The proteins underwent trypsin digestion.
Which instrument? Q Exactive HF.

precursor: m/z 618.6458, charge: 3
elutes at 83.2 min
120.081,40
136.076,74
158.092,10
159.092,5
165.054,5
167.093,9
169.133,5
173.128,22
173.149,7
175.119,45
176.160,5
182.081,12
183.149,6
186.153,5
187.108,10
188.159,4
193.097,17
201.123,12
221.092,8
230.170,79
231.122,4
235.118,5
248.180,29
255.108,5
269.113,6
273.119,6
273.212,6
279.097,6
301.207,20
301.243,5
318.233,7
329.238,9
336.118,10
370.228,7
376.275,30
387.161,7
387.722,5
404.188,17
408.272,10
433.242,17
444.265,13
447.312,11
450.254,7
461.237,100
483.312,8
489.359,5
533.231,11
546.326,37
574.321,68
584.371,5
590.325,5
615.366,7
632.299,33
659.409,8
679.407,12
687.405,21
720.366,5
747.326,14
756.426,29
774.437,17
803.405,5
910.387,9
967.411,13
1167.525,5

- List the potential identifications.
  1. (tmt)-AC(cam)LISLGYDVENDR [99%]

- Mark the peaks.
  y1 175.12
y3 404.19
y4 533.23
y5 632.30
y6 747.33
y7 910.39
y8 967.41
y10 1167.53
b1 301.21
b2 461.24
b3 574.32
b4 687.41
b5 774.44
y1-NH3 158.09
y2-NH3 273.12
y3-NH3 387.16
b5-H2O 756.43
a1 273.21
a2 433.24
a3 546.33
a4 659.41
int IS-CO 173.13
int GY-CO 193.10
int IS 201.12
int GY 221.09
int YD 279.10
int GYD 336.12
imm(Y) 136.08
intact tag 230.17